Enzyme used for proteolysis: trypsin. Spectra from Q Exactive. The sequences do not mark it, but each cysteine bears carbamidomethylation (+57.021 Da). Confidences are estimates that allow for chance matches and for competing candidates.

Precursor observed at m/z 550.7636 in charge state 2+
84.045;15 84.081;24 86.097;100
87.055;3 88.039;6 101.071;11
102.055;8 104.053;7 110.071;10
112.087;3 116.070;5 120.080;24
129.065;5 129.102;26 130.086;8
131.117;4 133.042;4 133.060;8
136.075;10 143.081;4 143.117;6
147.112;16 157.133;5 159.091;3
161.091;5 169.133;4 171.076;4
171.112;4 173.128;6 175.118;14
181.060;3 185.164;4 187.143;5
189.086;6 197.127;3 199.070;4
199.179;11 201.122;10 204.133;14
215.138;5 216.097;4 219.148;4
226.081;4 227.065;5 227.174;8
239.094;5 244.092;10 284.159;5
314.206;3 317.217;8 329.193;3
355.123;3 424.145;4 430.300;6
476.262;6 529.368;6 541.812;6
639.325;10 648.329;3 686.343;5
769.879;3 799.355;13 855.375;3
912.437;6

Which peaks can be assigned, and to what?
175.118	y1
476.262	y4
639.325	y5
799.355	y6
912.437	y7
189.086	b2
171.076	b2-H2O
284.159	b3-H2O
161.091	a2
86.097	Imm-L/I
104.053	Imm-M
112.087	Imm-R-NH3
133.042	Imm-C(cam)
136.075	Imm-Y

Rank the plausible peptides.
STLCYGMLR
Assignment confidence: 99%

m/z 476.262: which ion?
The m/z 476.262 peak is y4, meaning the last 4 residues (GMLR), charge 1+.

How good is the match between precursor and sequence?
From the calculated m/z, 550.7650, an error of -2.5 ppm follows.